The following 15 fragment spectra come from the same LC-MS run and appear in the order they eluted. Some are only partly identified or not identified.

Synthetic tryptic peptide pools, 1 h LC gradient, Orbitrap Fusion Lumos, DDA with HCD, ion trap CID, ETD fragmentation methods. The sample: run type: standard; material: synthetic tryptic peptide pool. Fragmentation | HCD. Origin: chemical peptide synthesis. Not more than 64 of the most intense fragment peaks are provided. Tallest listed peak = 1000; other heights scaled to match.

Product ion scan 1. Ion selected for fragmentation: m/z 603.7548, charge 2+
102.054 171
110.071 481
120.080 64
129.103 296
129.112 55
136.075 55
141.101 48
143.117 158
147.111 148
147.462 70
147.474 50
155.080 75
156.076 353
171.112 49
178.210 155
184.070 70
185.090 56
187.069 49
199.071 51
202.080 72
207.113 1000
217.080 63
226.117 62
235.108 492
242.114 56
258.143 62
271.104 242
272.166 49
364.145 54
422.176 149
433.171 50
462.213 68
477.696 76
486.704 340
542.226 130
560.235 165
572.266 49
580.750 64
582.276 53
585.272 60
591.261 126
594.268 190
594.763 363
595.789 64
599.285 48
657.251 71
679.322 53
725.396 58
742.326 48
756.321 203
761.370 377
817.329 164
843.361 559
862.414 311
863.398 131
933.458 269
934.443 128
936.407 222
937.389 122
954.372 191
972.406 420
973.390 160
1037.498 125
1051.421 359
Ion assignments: 156.076 (y1+), 271.104 (y2+), 542.226 (y4+), 657.251 (y5+), 756.321 (y6+), 843.361 (y7+), 422.176 (y7++), 972.406 (y8+), 486.704 (y8++), 560.235 (y9++), 235.108 (b2+), 364.145 (b3+), 936.407 (b8+), 1051.421 (b9+), 954.372 (y8-H2O+), 477.696 (y8-H2O++), 433.171 (b4-H2O+), 207.113 (a2+), 594.763 (prec-H2O++), 199.071 (int ES-H2O), 217.080 (int ES), 102.054 (immonium E), 110.071 (immonium H), 120.080 (immonium F), 129.112 (immonium R)
Leading candidate: SFESVDRDDH
Posterior probability: 99%
Calculated mass: 1205.4949 Da | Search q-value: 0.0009 | Precursor neutral mass: 1205.495 Da

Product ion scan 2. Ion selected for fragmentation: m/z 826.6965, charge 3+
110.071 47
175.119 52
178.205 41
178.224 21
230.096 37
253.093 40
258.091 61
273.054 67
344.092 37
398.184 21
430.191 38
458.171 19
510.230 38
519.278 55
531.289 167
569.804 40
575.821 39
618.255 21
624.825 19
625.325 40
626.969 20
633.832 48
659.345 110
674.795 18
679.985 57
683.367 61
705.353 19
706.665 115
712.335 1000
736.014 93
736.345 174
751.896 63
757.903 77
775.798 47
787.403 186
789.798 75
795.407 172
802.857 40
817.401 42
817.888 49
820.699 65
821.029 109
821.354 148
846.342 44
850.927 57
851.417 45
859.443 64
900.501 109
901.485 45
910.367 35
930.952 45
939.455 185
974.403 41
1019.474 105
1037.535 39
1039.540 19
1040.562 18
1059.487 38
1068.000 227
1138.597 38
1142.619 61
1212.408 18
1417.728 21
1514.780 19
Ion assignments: 175.119 (y1+), 531.289 (y5+), 659.345 (y6+), 787.403 (y7+), 900.501 (y8+), 519.278 (y9++), 1138.597 (y10+), 569.804 (y10++), 633.832 (y11++), 683.367 (y12++), 751.896 (y13++), 795.407 (y14++), 859.443 (y15++), 939.455 (y16++), 1019.474 (y17++), 1068.000 (y18++), 712.335 (y18+++), 736.014 (y19+++), 273.054 (b2+), 344.092 (b3+), 789.798 (b13++), 846.342 (b14++), 910.367 (b15++), 974.403 (b16++), 624.825 (y11-H2O++), 625.325 (y11-NH3++), 850.927 (y15-NH3++), 930.952 (y16-NH3++), 1059.487 (y18-NH3++), 820.699 (prec-H2O+++), 821.029 (prec-NH3+++), 230.096 (int PC(cam)-CO), 258.091 (int PC(cam)), 458.171 (int EAPC(cam)), 110.071 (immonium H), 736.345 (y19+++ isotope), 821.354 (prec-NH3+++ isotope), 851.417 (y15-NH3++ isotope)
Leading candidate: C(pyrocam)EAPC(cam)C(cam)QSHVQTHLQQPSTAR
Posterior probability: 75%
Not ruled out: none of these (25%)
Precursor neutral mass: 2477.068 Da

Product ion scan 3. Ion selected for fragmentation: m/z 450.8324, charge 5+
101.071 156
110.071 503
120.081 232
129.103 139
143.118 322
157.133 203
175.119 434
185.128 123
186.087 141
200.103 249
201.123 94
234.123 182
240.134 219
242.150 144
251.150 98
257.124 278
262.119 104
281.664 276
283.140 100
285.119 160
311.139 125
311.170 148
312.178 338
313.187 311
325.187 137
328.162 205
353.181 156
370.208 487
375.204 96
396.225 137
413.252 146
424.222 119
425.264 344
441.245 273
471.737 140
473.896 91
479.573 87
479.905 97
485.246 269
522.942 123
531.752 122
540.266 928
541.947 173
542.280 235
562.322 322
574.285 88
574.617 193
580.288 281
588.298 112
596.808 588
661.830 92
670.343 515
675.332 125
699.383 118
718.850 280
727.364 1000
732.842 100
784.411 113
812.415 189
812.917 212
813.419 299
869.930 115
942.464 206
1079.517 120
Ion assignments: 175.119 (y1+), 312.178 (y2+), 425.264 (y3+), 562.322 (y4+), 281.664 (y4++), 699.383 (y5+), 813.419 (y6+), 942.464 (y7+), 471.737 (y7++), 1079.517 (y8+), 540.266 (y8++), 596.808 (y9++), 670.343 (y10++), 727.364 (y11++), 485.246 (y11+++), 522.942 (y12+++), 812.415 (y13++), 541.947 (y13+++), 869.930 (y14++), 580.288 (y14+++), 185.128 (b2+), 313.187 (b3+), 370.208 (b4+), 441.245 (b5+), 531.752 (y8-NH3++), 588.298 (y9-NH3++), 661.830 (y10-NH3++), 718.850 (y11-NH3++), 353.181 (b4-NH3+), 424.222 (b5-NH3+), 157.133 (a2+), 413.252 (a5+), 186.087 (int QG), 200.103 (int AQ), 234.123 (int NF-CO), 251.150 (int LH), 257.124 (int AQG), 262.119 (int NF), 328.162 (int AQGA), 375.204 (int INF), 101.071 (immonium Q), 110.071 (immonium H), 120.081 (immonium F), 542.280 (y13+++ isotope), 812.917 (y13++ isotope)
Leading candidate: IAQGAAN(deam)GINFLHENHHIHR
Posterior probability: 95%
Calculated mass: 2249.1202 Da | Precursor neutral mass: 2249.126 Da

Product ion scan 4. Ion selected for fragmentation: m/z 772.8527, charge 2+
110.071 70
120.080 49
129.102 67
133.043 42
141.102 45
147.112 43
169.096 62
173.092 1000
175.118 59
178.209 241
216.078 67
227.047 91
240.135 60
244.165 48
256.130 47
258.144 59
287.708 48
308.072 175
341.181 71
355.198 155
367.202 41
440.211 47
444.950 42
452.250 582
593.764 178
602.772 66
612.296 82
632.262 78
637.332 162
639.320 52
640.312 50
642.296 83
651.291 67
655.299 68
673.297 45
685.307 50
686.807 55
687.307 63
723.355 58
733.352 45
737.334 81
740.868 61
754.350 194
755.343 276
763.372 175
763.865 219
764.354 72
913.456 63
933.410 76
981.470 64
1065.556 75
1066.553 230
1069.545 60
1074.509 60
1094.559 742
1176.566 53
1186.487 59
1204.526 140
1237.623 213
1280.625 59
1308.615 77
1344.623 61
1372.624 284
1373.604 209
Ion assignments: 173.092 (y2+), 341.181 (y4+), 612.296 (y7+), 913.456 (y10+), 1069.545 (y11+), 1237.623 (y13+), 308.072 (b2+), 632.262 (b5+), 933.410 (b8+), 1204.526 (b11+), 602.772 (b11++), 651.291 (b12++), 1372.624 (b13+), 686.807 (b13++), 1186.487 (b11-H2O+), 593.764 (b11-H2O++), 642.296 (b12-H2O++), 1308.615 (b13-CH4SO+), 133.043 (a1+), 1344.623 (a13+), 763.865 (prec-H2O++), 764.354 (prec-NH3++), 256.130 (int SPA), 440.211 (int PSSPA), 120.080 (immonium F), 687.307 (b13++ isotope)
Leading candidate: C(cam)M(ox)PARPGFPSSPAPG
Posterior probability: 99%
Calculated mass: 1543.6912 Da | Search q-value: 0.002 | Precursor neutral mass: 1543.691 Da

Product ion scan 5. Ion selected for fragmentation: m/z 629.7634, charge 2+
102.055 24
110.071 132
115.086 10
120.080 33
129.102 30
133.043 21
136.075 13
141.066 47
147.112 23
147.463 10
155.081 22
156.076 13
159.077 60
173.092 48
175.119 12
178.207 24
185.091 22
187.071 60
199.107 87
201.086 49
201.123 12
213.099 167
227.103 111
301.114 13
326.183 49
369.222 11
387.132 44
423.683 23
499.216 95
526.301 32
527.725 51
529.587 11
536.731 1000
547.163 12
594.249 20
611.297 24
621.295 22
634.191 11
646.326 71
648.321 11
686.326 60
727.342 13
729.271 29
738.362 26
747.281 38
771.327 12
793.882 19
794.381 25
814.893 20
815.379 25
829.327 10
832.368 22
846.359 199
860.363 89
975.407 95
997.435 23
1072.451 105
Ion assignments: 213.099 (y2+), 326.183 (y3+), 526.301 (y5+), 686.326 (y6+), 846.359 (y7+), 423.683 (y7++), 975.407 (y8+), 1072.451 (y9+), 536.731 (y9++), 594.249 (y10++), 187.071 (b2+), 527.725 (y9-H2O++), 159.077 (a2+), 199.107 (int PE-CO), 201.123 (int SI), 227.103 (int PE), 387.132 (int PEC(cam)), 547.163 (int PEC(cam)C(cam)), 634.191 (int PEC(cam)C(cam)S), 747.281 (int PEC(cam)C(cam)SI), 102.055 (immonium E), 110.071 (immonium H), 133.043 (immonium C(cam))
Leading candidate: ADPEC(cam)C(cam)SILHG
Posterior probability: 99%
Calculated mass: 1257.5118 Da | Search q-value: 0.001 | Precursor neutral mass: 1257.512 Da

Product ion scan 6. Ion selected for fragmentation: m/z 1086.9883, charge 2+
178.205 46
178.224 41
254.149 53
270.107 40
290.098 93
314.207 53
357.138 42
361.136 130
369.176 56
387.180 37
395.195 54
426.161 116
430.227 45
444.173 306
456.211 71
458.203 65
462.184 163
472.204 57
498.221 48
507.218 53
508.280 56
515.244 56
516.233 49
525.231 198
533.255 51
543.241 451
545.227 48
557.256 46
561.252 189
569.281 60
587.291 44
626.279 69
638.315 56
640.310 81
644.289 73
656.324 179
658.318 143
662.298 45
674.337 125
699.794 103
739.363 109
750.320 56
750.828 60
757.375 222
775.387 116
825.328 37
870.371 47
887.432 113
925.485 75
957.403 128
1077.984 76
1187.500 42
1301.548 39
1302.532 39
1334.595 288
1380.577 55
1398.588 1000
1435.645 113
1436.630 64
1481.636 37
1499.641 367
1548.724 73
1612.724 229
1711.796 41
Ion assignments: 395.195 (y3+), 508.280 (y4+), 870.371 (y7+), 957.403 (y8+), 1187.500 (y10+), 1301.548 (y11+), 1398.588 (y12+), 699.794 (y12++), 1499.641 (y13+), 750.320 (y13++), 1612.724 (y14+), 1711.796 (y15+), 290.098 (b3+), 361.136 (b4+), 462.184 (b5+), 561.252 (b6+), 674.337 (b7+), 775.387 (b8+), 1334.595 (y12-CH4SO+), 1380.577 (y12-H2O+), 1435.645 (y13-CH4SO+), 1481.636 (y13-H2O+), 1548.724 (y14-CH4SO+), 444.173 (b5-H2O+), 543.241 (b6-H2O+), 656.324 (b7-H2O+), 757.375 (b8-H2O+), 533.255 (a6+), 1077.984 (prec-H2O++), 314.207 (int TVL), 750.828 (y13++ isotope), 1302.532 (y11+ isotope), 1436.630 (y13-CH4SO+ isotope)
Leading candidate: SSDATVLTPNTESSC(cam)DLM(ox)TK
Posterior probability: 99%
Calculated mass: 2171.9562 Da | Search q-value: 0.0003 | Precursor neutral mass: 2171.962 Da

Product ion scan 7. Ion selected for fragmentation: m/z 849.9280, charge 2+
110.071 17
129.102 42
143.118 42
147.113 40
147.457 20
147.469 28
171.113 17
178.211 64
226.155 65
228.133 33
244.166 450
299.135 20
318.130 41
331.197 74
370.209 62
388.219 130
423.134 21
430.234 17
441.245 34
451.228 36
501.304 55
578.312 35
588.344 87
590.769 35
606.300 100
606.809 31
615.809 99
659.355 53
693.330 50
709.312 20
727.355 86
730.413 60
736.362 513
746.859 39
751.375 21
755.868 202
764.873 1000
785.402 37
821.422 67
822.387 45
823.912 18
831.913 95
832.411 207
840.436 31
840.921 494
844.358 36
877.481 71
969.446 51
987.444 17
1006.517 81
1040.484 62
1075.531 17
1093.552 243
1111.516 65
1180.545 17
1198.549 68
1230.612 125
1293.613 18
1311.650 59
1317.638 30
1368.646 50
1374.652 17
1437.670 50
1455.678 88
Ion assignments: 147.113 (y1+), 244.166 (y2+), 331.197 (y3+), 388.219 (y4+), 501.304 (y5+), 588.344 (y6+), 730.413 (y8+), 877.481 (y9+), 1006.517 (y10+), 1093.552 (y11+), 1230.612 (y12+), 615.809 (y12++), 1317.638 (y13+), 1374.652 (y14+), 736.362 (y15++), 764.873 (y16++), 821.422 (y17++), 171.113 (b2+), 228.133 (b3+), 606.300 (b7+), 693.330 (b8+), 822.387 (b9+), 969.446 (b10+), 1040.484 (b11+), 1111.516 (b12+), 1198.549 (b13+), 1311.650 (b14+), 1368.646 (b15+), 1455.678 (b16+), 129.102 (y1-H2O+), 226.155 (y2-H2O+), 370.209 (y4-H2O+), 430.234 (y9-H2O++), 1075.531 (y11-H2O+), 606.809 (y12-H2O++), 727.355 (y15-H2O++), 755.868 (y16-H2O++), 451.228 (b6-H2O+), 1180.545 (b13-H2O+), 590.769 (b13-H2O++), 1293.613 (b14-H2O+), 1437.670 (b16-H2O+), 143.118 (a2+), 578.312 (a7+), 840.921 (prec-H2O++), 299.135 (int GPGS), 110.071 (immonium H)
Leading candidate: GIGPGSHSEFAASIGSPK
Posterior probability: 99%
Calculated mass: 1697.8373 Da | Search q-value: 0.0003 | Precursor neutral mass: 1697.841 Da

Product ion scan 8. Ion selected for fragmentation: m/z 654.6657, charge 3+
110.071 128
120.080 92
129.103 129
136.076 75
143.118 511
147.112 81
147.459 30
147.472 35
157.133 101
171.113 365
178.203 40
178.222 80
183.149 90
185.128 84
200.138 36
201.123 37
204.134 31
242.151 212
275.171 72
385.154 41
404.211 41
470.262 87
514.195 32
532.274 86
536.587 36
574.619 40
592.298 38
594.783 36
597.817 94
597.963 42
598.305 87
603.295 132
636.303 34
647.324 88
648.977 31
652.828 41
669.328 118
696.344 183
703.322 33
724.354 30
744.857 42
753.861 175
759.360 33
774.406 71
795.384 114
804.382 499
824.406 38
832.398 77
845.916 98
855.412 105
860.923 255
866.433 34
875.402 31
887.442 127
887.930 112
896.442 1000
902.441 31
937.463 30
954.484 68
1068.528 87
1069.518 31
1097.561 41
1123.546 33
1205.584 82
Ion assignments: 147.112 (y1+), 204.134 (y2+), 275.171 (y3+), 404.211 (y4+), 532.274 (y5+), 669.328 (y6+), 855.412 (y7+), 954.484 (y8+), 1068.528 (y9+), 1205.584 (y10+), 603.295 (y10++), 652.828 (y11++), 696.344 (y12++), 753.861 (y13++), 804.382 (y14++), 860.923 (y15++), 896.442 (y16++), 597.963 (y16+++), 171.113 (b2+), 242.151 (b3+), 647.324 (b12++), 129.103 (y1-H2O+), 937.463 (y8-NH3+), 594.783 (y10-NH3++), 744.857 (y13-H2O++), 795.384 (y14-H2O++), 887.442 (y16-H2O++), 887.930 (y16-NH3++), 143.118 (a2+), 157.133 (int AL-CO), 185.128 (int AL), 110.071 (immonium H), 598.305 (y16+++ isotope), 1069.518 (y9+ isotope)
Leading candidate: AVALTDSVHNVWHQEAGK
Posterior probability: 99%
Calculated mass: 1960.9755 Da | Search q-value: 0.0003 | Precursor neutral mass: 1960.975 Da

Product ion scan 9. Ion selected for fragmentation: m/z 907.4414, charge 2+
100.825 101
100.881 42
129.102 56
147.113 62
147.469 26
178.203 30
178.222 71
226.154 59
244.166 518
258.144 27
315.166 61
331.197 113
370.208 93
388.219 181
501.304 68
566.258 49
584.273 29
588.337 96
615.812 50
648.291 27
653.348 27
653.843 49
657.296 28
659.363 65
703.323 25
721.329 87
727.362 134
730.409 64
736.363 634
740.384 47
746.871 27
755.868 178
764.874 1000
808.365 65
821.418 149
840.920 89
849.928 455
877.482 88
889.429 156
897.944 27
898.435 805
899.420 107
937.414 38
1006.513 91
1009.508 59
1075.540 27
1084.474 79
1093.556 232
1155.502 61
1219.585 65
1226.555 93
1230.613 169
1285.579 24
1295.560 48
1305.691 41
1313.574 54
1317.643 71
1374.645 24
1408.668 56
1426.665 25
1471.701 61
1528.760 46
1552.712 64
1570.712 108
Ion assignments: 147.113 (y1+), 244.166 (y2+), 331.197 (y3+), 388.219 (y4+), 501.304 (y5+), 588.337 (y6+), 659.363 (y7+), 730.409 (y8+), 877.482 (y9+), 1006.513 (y10+), 1093.556 (y11+), 1230.613 (y12+), 615.812 (y12++), 1317.643 (y13+), 1374.645 (y14+), 1471.701 (y15+), 736.363 (y15++), 1528.760 (y16+), 764.874 (y16++), 821.418 (y17++), 849.928 (y18++), 584.273 (b7+), 721.329 (b8+), 808.365 (b9+), 937.414 (b10+), 1084.474 (b11+), 1155.502 (b12+), 1226.555 (b13+), 1313.574 (b14+), 657.296 (b14++), 1426.665 (b15+), 1570.712 (b17+), 129.102 (y1-H2O+), 226.154 (y2-H2O+), 370.208 (y4-H2O+), 1075.540 (y11-H2O+), 727.362 (y15-H2O++), 755.868 (y16-H2O++), 840.920 (y18-H2O++), 566.258 (b7-H2O+), 703.323 (b8-H2O+), 1295.560 (b14-H2O+), 648.291 (b14-H2O++), 1408.668 (b15-H2O+), 1552.712 (b17-H2O+), 258.144 (a3+), 1285.579 (a14+), 898.435 (prec-H2O++)
Leading candidate: N(deam)GIGPGSHSEFAASIGSPK
Posterior probability: 99%
Calculated mass: 1812.8642 Da | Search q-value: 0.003 | Precursor neutral mass: 1812.868 Da

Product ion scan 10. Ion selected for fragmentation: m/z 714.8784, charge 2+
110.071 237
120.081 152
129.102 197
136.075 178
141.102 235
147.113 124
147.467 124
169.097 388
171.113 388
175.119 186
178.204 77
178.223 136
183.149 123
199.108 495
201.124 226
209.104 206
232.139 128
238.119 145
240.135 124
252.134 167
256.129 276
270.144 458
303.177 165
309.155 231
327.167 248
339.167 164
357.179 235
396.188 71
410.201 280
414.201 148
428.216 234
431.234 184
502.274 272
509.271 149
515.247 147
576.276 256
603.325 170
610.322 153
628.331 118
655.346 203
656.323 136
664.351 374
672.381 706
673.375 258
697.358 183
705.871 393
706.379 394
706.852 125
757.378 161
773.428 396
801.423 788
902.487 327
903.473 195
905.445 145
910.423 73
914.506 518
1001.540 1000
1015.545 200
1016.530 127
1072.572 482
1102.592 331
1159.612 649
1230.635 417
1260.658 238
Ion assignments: 175.119 (y1+), 232.139 (y2+), 303.177 (y3+), 603.325 (y6+), 773.428 (y8+), 1015.545 (y10+), 1102.592 (y11+), 1260.658 (y13+), 169.097 (b2+), 256.129 (b3+), 327.167 (b4+), 414.201 (b5+), 656.323 (b7+), 238.119 (b3-H2O+), 309.155 (b4-H2O+), 396.188 (b5-H2O+), 509.271 (b6-H2O+), 141.102 (a2+), 628.331 (a7+), 705.871 (prec-H2O++), 706.379 (prec-H2O++ isotope)
Leading candidate: PASASLEGLAQTAGR
Posterior probability: 99%
Calculated mass: 1427.7369 Da | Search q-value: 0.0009 | Precursor neutral mass: 1427.742 Da

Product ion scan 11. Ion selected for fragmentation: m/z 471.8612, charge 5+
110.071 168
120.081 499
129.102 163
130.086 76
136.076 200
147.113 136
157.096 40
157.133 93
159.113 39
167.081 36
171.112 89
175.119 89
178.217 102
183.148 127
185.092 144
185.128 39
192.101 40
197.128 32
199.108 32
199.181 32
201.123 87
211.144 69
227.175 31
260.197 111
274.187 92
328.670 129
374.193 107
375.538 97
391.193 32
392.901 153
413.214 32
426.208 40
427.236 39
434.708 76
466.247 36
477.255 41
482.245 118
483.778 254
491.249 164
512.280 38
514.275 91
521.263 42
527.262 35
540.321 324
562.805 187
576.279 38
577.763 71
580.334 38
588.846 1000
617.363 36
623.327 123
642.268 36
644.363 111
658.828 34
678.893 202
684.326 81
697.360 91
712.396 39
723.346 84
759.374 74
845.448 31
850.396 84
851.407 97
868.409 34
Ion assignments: 697.360 (y7+), 427.236 (y8++), 483.778 (y9++), 540.321 (y10++), 588.846 (y11++), 392.901 (y11+++), 374.193 (b3+), 521.263 (b4+), 684.326 (b5+), 391.193 (b6++), 868.409 (b7+), 434.708 (b7++), 491.249 (b8++), 185.092 (y2-H2O+), 580.334 (y11-NH3++), 678.893 (y13-H2O++), 850.396 (b7-H2O+), 482.245 (b8-H2O++), 171.112 (int PT-CO), 183.148 (int LP-CO), 199.108 (int PT), 199.181 (int LL-CO), 201.123 (int SL), 211.144 (int LP), 227.175 (int LL), 110.071 (immonium H), 120.081 (immonium F), 136.076 (immonium Y)
Leading candidate: VHHFYPSLPTPLLRPSGRPSP
Posterior probability: 99%
Calculated mass: 2354.2648 Da | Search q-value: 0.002 | Precursor neutral mass: 2354.270 Da

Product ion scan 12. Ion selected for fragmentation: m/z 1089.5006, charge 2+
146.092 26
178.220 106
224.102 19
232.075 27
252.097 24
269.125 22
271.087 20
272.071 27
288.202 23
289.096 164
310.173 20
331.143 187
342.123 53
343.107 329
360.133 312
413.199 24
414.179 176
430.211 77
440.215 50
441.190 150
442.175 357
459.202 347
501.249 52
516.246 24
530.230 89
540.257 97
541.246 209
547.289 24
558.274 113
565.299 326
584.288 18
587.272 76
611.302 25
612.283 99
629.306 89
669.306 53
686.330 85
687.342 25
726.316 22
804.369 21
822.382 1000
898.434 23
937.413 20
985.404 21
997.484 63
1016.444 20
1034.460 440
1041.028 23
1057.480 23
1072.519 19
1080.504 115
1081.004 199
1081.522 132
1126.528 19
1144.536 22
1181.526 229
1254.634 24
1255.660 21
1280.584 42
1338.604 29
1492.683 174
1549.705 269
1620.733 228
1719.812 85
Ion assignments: 310.173 (y2+), 565.299 (y5+), 822.382 (y7+), 937.413 (y8+), 1034.460 (y9+), 1181.526 (y10+), 1280.584 (y11+), 1492.683 (y13+), 1549.705 (y14+), 1620.733 (y15+), 1719.812 (y16+), 289.096 (b2+), 360.133 (b3+), 459.202 (b4+), 558.274 (b5+), 629.306 (b6+), 686.330 (b7+), 997.484 (b10+), 1144.536 (b11+), 547.289 (y5-H2O+), 804.369 (y7-H2O+), 1016.444 (y9-H2O+), 271.087 (b2-H2O+), 272.071 (b2-NH3+), 342.123 (b3-H2O+), 343.107 (b3-NH3+), 441.190 (b4-H2O+), 442.175 (b4-NH3+), 540.257 (b5-H2O+), 541.246 (b5-NH3+), 611.302 (b6-H2O+), 612.283 (b6-NH3+), 669.306 (b7-NH3+), 1126.528 (b11-H2O+), 1338.604 (b13-H2O+), 1080.504 (prec-H2O++), 1081.004 (prec-NH3++), 232.075 (int C(cam)A), 331.143 (int C(cam)AV), 430.211 (int C(cam)AVV), 687.342 (b7+ isotope), 1081.522 (prec-NH3++ isotope)
Leading candidate: QC(cam)AVVAGPDVFPDPC(cam)PGTYK
Posterior probability: 99%
Calculated mass: 2176.9922 Da | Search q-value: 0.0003 | Precursor neutral mass: 2176.987 Da

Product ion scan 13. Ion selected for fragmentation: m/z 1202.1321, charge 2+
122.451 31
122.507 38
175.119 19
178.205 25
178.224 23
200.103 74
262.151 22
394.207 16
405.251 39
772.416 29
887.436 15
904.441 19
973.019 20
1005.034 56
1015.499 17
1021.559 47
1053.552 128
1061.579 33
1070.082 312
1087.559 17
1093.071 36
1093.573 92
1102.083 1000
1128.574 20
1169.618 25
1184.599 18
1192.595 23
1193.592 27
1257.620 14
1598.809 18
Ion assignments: 175.119 (y1+), 262.151 (y2+), 772.416 (y6+), 887.436 (y7+), 1015.499 (y8+), 1128.574 (y9+), 1257.620 (y10+), 1598.809 (y13+), 1005.034 (y17++), 1053.552 (y18++), 1102.083 (y19++), 200.103 (b2+), 394.207 (b4+), 973.019 (y17-CH4SO++), 1021.559 (y18-CH4SO++), 1070.082 (y19-CH4SO++), 1093.071 (y19-H2O++), 1093.573 (y19-NH3++), 1169.618 (prec-CH4SO++), 405.251 (int PPPI)
Leading candidate: AQPPPISLNNLELQDLM(ox)HISR isolated at M+1
Posterior probability: 99%
Calculated mass: 2401.2424 Da | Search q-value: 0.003 | Precursor neutral mass: 2402.250 Da (M+1 peak)

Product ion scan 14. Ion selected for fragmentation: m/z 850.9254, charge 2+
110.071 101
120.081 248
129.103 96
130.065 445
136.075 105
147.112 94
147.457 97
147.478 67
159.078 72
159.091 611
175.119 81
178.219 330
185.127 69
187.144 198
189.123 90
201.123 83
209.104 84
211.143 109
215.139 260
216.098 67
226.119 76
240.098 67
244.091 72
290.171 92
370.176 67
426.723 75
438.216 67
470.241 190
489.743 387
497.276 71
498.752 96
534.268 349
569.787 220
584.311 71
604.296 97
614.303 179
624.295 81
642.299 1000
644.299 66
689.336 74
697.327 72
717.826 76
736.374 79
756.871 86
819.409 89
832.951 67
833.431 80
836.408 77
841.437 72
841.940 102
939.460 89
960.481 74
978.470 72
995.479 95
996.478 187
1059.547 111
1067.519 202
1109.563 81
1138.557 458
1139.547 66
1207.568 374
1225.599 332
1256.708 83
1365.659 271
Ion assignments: 189.123 (y2+), 290.171 (y3+), 1059.547 (y11+), 209.104 (b2+), 438.216 (b5+), 642.299 (b7+), 426.723 (b9++), 939.460 (b10+), 470.241 (b10++), 996.478 (b11+), 498.752 (b11++), 1067.519 (b12+), 534.268 (b12++), 1138.557 (b13+), 569.787 (b13++), 1225.599 (b14+), 756.871 (b16++), 624.295 (b7-H2O+), 978.470 (b11-H2O+), 489.743 (b11-H2O++), 1207.568 (b14-H2O+), 604.296 (b14-H2O++), 697.327 (b15-H2O++), 614.303 (a7+), 159.078 (int AS), 187.144 (int TL-CO), 201.123 (int LS), 211.143 (int PL), 215.139 (int TL), 216.098 (int SGA), 497.276 (int PLSGAA), 110.071 (immonium H), 120.081 (immonium F), 159.091 (immonium W), 1139.547 (b13+ isotope)
Leading candidate: HASAAGFPLSGAASWTLG
Posterior probability: 99%
Calculated mass: 1699.8318 Da | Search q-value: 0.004 | Precursor neutral mass: 1699.836 Da

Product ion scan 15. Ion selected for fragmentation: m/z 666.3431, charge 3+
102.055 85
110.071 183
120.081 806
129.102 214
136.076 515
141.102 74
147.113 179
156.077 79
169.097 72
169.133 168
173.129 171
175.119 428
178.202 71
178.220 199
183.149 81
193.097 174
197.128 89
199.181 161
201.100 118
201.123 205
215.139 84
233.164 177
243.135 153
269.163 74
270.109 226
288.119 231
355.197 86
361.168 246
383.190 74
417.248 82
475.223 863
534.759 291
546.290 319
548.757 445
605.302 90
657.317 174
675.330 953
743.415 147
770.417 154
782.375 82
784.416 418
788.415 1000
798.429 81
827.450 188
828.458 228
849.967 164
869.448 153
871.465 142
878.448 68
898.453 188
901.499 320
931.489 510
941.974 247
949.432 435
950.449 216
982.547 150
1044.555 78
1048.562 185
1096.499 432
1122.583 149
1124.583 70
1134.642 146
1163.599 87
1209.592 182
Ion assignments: 175.119 (y1+), 417.248 (y3+), 546.290 (y4+), 675.330 (y5+), 788.415 (y6+), 901.499 (y7+), 1048.562 (y8+), 1163.599 (y9+), 169.097 (b2+), 361.168 (b7++), 949.432 (b9+), 475.223 (b9++), 1096.499 (b10+), 548.757 (b10++), 1209.592 (b11+), 605.302 (b11++), 657.317 (y5-H2O+), 770.417 (y6-H2O+), 941.974 (y16-NH3++), 782.375 (b14-NH3++), 141.102 (a2+), 215.139 (int IE-CO), 243.135 (int IE), 102.055 (immonium E), 110.071 (immonium H), 120.081 (immonium F), 950.449 (b9+ isotope)
Leading candidate: PAATHQDIDFLIEEIER
Posterior probability: 90%
Calculated mass: 1995.9902 Da | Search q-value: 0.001 | Precursor neutral mass: 1996.007 Da